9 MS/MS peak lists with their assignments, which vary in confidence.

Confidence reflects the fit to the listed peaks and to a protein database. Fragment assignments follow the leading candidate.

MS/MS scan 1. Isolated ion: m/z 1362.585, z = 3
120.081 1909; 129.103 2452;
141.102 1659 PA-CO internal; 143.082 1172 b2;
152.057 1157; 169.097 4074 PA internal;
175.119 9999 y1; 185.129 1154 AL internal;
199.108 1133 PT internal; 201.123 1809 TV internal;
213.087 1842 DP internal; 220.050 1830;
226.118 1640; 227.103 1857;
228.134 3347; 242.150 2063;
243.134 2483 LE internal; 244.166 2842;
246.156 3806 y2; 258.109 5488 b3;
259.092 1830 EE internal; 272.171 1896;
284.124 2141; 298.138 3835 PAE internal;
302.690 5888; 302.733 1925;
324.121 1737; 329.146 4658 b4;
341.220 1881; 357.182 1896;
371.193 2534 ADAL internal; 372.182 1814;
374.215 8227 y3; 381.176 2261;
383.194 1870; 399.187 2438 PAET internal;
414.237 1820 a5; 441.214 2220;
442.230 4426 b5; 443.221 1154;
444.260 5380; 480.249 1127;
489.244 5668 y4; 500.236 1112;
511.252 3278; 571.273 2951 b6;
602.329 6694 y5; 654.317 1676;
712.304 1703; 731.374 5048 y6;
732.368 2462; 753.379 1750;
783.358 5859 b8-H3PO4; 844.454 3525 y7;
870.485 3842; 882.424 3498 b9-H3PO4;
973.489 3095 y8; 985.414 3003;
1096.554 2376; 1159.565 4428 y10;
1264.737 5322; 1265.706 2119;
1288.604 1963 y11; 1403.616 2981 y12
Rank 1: AADALEET(+79.97)VPAETVEQDDPTSTMSLDEGEELELDQAR at M+1 (confidence 45%) or AADALEETVPAETVEQDDPTSTMS(+79.97)LDEGEELELDQAR at M+1 (confidence 15%) or AADALEETVPAETVEQ(+0.98)DDPTSTMS(+79.97)LDEGEELELDQAR (confidence 10%) or AADALEETVPAET(+79.97)VEQDDPTSTMSLDEGEELELDQAR at M+1 (confidence 10%)
Measured neutral mass: 4084.733 Da (M+1 peak)

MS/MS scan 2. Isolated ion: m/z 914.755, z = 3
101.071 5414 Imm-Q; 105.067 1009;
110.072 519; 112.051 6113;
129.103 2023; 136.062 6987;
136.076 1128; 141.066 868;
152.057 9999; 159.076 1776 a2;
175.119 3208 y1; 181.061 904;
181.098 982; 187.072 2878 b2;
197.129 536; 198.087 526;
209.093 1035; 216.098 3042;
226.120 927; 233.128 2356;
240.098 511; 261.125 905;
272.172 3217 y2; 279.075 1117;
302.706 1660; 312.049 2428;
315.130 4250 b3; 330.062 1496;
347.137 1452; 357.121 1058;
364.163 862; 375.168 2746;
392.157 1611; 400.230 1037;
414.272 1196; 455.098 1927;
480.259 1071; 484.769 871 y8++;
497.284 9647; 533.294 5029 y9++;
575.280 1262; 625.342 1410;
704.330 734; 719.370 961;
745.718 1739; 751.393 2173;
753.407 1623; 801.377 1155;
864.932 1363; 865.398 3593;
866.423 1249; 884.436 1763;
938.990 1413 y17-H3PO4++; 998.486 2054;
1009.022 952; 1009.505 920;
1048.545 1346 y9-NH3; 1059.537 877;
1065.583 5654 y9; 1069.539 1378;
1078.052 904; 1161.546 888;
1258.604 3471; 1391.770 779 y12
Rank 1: GEQLTAS(+79.97)PTSMS(+79.97)PTKPPQQSQKPR at M+1 (confidence 35%) or GEQLTAS(+79.97)PTS(+79.97)MSPTKPPQQSQKPR at M+1 (confidence 15%) or GEQLT(+79.97)ASPTSMS(+79.97)PTKPPQQSQKPR at M+1 (confidence 15%) or GEQLTAS(+79.97)PT(+79.97)SMSPTKPPQQSQKPR at M+1 (confidence 10%)
Measured neutral mass: 2741.243 Da (M+1 peak)

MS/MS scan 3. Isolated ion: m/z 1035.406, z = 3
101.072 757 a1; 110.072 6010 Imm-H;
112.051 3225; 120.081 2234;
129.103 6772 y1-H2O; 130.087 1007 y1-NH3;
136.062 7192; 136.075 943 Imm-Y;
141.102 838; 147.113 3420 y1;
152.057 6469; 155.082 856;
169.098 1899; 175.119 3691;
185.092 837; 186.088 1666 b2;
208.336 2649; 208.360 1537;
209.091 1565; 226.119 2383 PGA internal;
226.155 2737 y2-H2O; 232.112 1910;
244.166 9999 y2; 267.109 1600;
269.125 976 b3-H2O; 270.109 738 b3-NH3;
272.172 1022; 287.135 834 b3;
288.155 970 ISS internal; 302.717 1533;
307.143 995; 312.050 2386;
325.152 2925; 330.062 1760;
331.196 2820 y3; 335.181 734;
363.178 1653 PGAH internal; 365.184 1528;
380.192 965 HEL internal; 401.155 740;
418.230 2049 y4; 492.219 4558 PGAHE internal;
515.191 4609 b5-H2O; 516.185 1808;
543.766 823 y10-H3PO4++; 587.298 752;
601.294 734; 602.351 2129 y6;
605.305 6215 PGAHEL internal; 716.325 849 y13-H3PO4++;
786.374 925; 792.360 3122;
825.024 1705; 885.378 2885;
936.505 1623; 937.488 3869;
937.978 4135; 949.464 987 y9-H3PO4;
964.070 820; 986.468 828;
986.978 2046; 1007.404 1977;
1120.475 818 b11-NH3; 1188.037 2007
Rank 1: QGTMDPGAHELPGS(+79.97)DTEDHYS(+79.97)DAISSPK at M+2 (confidence 75%) or QGTMDPGAHELPGSDT(+79.97)EDHYS(+79.97)DAISSPK at M+2 (confidence 10%)
Measured neutral mass: 3103.196 Da (M+2 peak)

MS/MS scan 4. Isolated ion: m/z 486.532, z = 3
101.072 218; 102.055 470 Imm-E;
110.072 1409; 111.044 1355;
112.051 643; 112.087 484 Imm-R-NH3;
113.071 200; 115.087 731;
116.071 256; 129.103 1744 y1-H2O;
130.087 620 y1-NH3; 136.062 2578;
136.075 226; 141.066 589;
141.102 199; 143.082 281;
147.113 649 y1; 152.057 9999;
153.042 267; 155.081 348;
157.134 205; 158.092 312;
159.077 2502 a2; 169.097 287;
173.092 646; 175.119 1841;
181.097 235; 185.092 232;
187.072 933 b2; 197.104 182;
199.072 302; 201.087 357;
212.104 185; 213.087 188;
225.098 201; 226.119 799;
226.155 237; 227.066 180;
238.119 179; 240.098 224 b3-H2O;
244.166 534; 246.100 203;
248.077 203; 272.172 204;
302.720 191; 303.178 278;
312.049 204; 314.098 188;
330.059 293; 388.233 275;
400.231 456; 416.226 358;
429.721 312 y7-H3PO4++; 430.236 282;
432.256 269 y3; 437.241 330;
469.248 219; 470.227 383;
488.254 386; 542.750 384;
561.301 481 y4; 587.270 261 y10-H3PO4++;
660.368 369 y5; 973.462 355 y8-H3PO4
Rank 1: DAAEDS(+79.97)EVEREK (confidence 98%)
Chemical formula: C54H89N16O29P
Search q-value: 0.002
Measured neutral mass: 1456.574 Da
Cleavage: one end was not made by the enzyme

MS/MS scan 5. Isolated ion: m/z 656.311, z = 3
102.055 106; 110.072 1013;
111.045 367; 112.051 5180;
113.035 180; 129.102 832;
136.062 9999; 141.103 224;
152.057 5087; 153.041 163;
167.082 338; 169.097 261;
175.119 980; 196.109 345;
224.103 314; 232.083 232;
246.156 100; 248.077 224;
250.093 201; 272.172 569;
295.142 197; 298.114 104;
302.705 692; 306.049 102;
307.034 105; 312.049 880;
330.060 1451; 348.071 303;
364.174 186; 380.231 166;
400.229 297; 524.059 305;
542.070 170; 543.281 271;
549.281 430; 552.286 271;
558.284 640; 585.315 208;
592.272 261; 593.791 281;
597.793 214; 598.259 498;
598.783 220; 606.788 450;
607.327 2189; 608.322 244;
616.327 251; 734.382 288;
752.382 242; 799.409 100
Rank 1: unidentified
Measured neutral mass: 1965.911 Da

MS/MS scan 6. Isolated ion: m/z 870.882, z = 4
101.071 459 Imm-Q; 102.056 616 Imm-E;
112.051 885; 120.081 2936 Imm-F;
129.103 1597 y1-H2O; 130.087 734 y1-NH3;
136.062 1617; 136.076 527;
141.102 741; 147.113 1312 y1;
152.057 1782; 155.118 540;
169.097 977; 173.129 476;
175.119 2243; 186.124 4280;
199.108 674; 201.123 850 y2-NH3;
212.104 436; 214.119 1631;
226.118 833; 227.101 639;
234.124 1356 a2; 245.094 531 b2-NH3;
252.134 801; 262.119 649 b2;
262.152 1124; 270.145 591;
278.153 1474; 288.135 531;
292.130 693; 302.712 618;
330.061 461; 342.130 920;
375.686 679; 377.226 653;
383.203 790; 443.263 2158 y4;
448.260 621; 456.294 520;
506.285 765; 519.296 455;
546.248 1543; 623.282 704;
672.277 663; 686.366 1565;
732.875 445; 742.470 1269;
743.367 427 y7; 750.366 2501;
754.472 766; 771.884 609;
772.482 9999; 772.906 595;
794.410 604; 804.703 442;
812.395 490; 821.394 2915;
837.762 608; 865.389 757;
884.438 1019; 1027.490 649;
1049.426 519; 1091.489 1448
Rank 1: NFDNGPSGSNEGHQNLSGQSISLS(+79.97)QTANDPQAK at M+1 (confidence 10%) or NFDNGPS(+79.97)GSNEGHQNLSGQSISLSQTANDPQAK at M+1 (confidence 10%) or NFDNGPSGS(+79.97)NEGHQNLSGQSISLSQTANDPQAK at M+1 (confidence 5%) or NFDNGPSGSNEGHQNLS(+79.97)GQSISLSQTANDPQAK at M+1 (confidence 5%)
Measured neutral mass: 3479.499 Da (M+1 peak)

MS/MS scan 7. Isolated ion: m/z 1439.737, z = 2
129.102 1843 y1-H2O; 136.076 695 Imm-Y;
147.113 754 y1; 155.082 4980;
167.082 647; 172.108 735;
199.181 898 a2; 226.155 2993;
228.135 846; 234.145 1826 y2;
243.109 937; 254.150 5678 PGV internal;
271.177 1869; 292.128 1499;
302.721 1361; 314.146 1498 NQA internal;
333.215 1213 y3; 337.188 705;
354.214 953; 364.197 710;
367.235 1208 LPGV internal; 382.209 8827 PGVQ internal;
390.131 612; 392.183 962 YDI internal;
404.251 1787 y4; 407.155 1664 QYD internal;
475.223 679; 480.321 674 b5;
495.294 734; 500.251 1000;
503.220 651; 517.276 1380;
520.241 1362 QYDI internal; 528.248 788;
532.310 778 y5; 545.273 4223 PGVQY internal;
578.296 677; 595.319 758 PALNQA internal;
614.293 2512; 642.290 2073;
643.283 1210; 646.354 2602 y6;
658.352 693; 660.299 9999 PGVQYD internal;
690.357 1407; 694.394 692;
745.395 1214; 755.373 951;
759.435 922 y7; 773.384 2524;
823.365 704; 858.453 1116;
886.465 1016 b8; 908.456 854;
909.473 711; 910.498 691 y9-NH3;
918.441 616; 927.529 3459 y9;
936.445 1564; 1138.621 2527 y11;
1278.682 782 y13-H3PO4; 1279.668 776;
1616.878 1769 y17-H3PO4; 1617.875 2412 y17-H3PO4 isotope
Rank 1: LLPGVQYDIYPAGIAS(+79.97)PNPALNQAVSK at M+2 (confidence 99%)
Chemical formula: C128H203N32O41P
Measured neutral mass: 2877.459 Da (M+2 peak)

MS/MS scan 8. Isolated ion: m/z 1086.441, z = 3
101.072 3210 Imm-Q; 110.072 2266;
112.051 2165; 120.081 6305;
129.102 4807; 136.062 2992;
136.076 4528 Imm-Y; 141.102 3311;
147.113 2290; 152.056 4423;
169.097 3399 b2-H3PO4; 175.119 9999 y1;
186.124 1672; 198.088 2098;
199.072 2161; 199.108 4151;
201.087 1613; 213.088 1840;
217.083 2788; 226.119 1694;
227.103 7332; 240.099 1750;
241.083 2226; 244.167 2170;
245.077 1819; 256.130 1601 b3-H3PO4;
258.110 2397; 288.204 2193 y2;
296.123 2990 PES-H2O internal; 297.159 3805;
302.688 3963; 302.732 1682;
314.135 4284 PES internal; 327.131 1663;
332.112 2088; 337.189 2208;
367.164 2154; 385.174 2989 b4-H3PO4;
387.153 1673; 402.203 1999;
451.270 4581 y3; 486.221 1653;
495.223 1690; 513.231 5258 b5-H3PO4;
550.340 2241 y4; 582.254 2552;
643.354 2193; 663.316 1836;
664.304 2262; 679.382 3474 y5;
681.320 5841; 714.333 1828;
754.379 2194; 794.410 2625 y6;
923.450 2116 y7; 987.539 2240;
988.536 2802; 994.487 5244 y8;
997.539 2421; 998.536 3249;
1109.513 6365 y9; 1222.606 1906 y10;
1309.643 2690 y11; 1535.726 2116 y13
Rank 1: S(+79.97)VSEQSVPESAQEDS(+79.97)PESLDAEDEVYIR at M+2 (confidence 35%) or S(+79.97)VSEQS(+79.97)VPESAQEDSPESLDAEDEVYIR at M+2 (confidence 20%) or SVS(+79.97)EQSVPESAQEDS(+79.97)PESLDAEDEVYIR at M+2 (confidence 15%) or S(+79.97)VSEQSVPES(+79.97)AQEDSPESLDAEDEVYIR at M+2 (confidence 10%)
Measured neutral mass: 3256.301 Da (M+2 peak)

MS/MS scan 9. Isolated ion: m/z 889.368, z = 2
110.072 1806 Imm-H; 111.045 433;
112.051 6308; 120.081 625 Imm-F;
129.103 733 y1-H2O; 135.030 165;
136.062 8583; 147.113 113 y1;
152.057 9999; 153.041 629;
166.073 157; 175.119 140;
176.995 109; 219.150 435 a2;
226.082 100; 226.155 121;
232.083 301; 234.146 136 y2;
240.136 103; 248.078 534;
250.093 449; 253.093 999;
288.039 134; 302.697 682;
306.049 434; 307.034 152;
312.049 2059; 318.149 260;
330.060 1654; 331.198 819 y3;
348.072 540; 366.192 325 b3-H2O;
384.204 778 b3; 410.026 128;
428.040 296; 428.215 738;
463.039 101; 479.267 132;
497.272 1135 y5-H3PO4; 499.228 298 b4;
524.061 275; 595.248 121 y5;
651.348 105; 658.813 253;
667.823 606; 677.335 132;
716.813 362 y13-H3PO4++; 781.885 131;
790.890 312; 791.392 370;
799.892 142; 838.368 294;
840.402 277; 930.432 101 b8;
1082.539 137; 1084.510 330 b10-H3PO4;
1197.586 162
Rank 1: FVHDSSEKAT(+79.97)PS(+79.97)PSK at M+1 (confidence 85%) or FVHDS(+79.97)SEKATPS(+79.97)PSK at M+1 (confidence 5%)
Chemical formula: C70H111N19O31P2
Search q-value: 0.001
Measured neutral mass: 1776.721 Da (M+1 peak)

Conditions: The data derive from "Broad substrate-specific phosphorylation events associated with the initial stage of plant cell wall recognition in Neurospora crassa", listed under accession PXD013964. Derived from Neurospora crassa. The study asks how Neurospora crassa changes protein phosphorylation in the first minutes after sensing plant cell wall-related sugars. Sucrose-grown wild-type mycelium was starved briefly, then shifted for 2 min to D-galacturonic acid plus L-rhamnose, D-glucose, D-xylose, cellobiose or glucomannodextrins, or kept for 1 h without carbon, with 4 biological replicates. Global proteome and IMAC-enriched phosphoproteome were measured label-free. The proteins had been digested by trypsin. The instrument in this experiment was Q Exactive.